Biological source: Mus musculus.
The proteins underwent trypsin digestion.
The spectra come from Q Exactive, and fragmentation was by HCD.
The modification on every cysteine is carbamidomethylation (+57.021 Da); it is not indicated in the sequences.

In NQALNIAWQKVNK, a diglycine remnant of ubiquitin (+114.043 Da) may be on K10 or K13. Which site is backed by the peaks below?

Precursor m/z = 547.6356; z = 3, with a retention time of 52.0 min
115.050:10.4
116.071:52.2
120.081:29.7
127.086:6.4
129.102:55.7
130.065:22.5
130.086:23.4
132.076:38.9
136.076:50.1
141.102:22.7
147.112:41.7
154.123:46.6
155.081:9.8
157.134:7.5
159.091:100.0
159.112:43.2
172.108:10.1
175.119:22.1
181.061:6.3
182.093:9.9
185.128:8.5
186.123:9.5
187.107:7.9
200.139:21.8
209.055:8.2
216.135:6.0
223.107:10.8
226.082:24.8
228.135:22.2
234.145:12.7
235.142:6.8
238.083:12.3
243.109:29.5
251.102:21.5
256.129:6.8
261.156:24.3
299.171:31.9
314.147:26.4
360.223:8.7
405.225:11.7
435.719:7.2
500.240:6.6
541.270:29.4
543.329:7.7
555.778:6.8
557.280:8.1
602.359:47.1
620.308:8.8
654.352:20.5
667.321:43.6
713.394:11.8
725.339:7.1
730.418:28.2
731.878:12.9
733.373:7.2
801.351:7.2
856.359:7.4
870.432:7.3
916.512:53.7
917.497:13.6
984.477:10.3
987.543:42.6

Ion evidence (y1 at 147.112 and y3 at 360.223) fits K10, not K13. The site is K10, that is, NQALNIAWQK[GG]VNK.

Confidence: very high, 99%
Ion assignments:
| m/z | ion |
|---|---|
| 129.102 | y1-H2O |
| 130.086 | y1-NH3 |
| 147.112 | y1 |
| 159.091 | imm(W) |
| 226.082 | b2-NH3 |
| 243.109 | b2 |
| 261.156 | y2 |
| 299.171 | internal ALN |
| 314.147 | b3 |
| 360.223 | y3 |
| 541.270 | b5 |
| 557.280 | internal WQK[GG] |
| 602.359 | y4 |
| 654.352 | b6 |
| 713.394 | y5-NH3 |
| 730.418 | y5 |
| 916.512 | y6 |
| 987.543 | y7 |